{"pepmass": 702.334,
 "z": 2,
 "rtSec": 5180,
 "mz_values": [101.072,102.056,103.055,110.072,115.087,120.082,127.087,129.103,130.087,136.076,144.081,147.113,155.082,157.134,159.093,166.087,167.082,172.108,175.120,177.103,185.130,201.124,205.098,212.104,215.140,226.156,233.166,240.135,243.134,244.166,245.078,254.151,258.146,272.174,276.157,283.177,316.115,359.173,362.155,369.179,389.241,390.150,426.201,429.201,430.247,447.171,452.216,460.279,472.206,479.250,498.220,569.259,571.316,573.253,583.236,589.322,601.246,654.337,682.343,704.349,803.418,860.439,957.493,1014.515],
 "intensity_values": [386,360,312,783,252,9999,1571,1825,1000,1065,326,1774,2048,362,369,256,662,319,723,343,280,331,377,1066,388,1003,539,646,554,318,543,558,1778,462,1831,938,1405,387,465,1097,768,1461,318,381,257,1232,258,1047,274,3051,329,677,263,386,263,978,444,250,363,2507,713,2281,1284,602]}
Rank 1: [-17.0265]-QMFGPGVDEAIEK
Reliability: almost certain, 99%
PTMs: cyclisation to pyroglutamate on the N-terminus
Share of listed intensity explained: 82%
Cleavages seen: 10 of 12
Source protein: Nitrite oxidoreductase subunit B (narH, Q1PZD5)
Location: 318-330
Precursor neutral mass: 1402.653 Da
Peak identities: imm(Q) (101.072), imm(E) (102.056), imm(F) (120.082), int. GP-CO (127.087), y1-H2O (129.103), y1-NH3 (130.087), y1 (147.113), int. GP (155.082), int. AI-CO (157.134), int. FG-CO (177.103), int. AI (185.130), int. FG (205.098), int. GPG (212.104), int. IE-CO (215.140), int. IE (243.134), int. DE (245.078), int. PGV (254.151), y2-H2O (258.146), y2 (276.157), int. DEA (316.115), int. FGPG (359.173), a3 (362.155), int. PGVD (369.179), y3 (389.241), b3 (390.150), int. DEAI (429.201), b4 (447.171), y4 (460.279), y9²⁺ (479.250), int. PGVDE (498.220), int. PGVDEA (569.259), y5-H2O (571.316), a6 (573.253), b6-H2O (583.236), y5 (589.322), b6 (601.246), y6 (704.349), y7 (803.418), y8 (860.439), y9 (957.493), y10 (1014.515)

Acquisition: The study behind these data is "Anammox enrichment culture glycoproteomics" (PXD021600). The study covers Candidatus Kuenenia stuttgartensis and Candidatus Brocadia sapporoensis. Experimental condition: material: enrichment culture biomass. The protein sample was treated with trypsin for digestion. How were the spectra acquired? On Q Exactive, using HCD.